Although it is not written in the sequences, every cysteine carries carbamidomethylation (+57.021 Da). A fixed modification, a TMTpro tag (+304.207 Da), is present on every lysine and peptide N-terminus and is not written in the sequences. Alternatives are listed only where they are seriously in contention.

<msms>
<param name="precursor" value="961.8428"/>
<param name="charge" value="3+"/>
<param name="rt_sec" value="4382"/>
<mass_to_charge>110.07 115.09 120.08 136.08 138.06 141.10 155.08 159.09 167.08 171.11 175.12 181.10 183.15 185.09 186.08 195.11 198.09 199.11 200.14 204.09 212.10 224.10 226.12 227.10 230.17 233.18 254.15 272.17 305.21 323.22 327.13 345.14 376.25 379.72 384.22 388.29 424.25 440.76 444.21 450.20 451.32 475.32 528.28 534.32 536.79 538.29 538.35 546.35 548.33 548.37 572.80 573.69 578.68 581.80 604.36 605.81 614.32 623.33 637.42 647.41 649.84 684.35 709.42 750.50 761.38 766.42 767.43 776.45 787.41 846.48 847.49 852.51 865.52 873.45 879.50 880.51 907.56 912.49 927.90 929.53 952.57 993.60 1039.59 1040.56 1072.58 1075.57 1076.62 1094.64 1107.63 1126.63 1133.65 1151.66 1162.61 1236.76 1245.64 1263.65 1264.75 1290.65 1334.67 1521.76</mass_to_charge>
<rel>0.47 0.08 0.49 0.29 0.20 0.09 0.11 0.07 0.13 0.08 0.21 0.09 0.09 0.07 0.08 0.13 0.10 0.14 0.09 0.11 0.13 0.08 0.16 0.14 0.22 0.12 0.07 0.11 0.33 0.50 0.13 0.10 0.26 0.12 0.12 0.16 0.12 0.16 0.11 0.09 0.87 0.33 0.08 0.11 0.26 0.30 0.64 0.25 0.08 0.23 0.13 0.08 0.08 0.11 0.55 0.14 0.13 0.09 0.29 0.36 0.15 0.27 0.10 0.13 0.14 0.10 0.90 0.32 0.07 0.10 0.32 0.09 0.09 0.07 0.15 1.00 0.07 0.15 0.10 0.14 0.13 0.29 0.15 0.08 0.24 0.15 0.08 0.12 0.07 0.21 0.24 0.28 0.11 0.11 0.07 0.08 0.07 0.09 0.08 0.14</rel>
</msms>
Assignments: y1 (451.32); y2 (538.35); y3 (637.42); y4 (750.50); y5 (865.52); y6 (952.57); y7 (1039.59); y8 (1126.63); b1 (376.25); b2 (475.32); b3 (546.35); b4 (647.41); b5 (776.45); b6 (847.49); b8 (1075.57); b9 (1162.61); b10 (1263.65); b10-H2O (1245.64); NSTF internal (450.20); imm(F) (120.08); tag ion (305.21)
Assignment: AVATEANNSTFFSISSSDLVSK (confidence 99%)
Share of listed intensity explained: 30%
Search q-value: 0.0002
Protein: Vacuolar protein sorting-associated protein 4B (VPS4B, O75351)
Taxon: Homo sapiens
Precursor neutral mass: 2882.507 Da
Stretches of unproven order: F11-I14

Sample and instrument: Taxon: Homo sapiens. Recorded for this sample: strain: HEC-50B; material: cells; time: 12 days culture; extract: phosphopeptides (Fe-NTA enrichment); mixed conditions: wild type and MAPK14 knockout, 2D monolayer and 3D spheroid; fraction: 4. Protease for the digest: trypsin. Spectra were acquired by HCD fragmentation; the instrument was Orbitrap Exploris 480.